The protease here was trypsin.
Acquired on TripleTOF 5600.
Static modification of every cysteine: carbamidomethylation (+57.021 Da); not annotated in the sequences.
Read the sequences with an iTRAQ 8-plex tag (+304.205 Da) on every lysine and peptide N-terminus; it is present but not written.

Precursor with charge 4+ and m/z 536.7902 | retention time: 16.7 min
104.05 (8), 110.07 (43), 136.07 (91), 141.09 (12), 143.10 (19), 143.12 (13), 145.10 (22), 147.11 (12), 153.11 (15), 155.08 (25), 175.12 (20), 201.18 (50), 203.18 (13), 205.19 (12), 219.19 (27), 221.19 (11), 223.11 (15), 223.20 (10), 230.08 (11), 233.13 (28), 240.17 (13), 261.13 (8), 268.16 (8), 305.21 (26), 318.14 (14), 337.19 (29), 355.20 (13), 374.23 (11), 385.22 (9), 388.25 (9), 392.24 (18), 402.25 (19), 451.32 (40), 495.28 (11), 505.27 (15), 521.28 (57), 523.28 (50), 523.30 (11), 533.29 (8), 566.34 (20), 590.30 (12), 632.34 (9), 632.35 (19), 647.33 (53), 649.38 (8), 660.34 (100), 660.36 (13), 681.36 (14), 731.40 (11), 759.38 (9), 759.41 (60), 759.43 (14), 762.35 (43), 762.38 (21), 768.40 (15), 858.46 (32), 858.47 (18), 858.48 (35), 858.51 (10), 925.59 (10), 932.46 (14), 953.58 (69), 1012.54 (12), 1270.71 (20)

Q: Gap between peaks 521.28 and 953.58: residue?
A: gap=432.30; residue=lysine (K) with an iTRAQ 8-plex tag; residue mass=432.30

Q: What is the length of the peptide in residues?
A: 14 amino acid residues.

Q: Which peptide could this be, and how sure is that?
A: TDKPYGINGGMNLR (prob. 90%)

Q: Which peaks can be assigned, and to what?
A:
- imm(M), 104.05
- imm(Y), 136.07
- y_1+, 175.12
- cleaved tag, 305.21
- internal-PYG, 318.14
- y_3-NH3+, 385.22
- y_3+, 402.25
- b_2+, 521.28
- y_4+, 533.29
- y_5+, 590.30
- y_6+, 647.33
- a_3+, 925.59
- b_3+, 953.58
- b_6+, 1270.71

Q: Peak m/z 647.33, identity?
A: The ion at m/z 647.33 is y_6+, corresponding to the last 6 residues (GGMNLR), charge 1+.

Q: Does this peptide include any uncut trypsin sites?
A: No, none.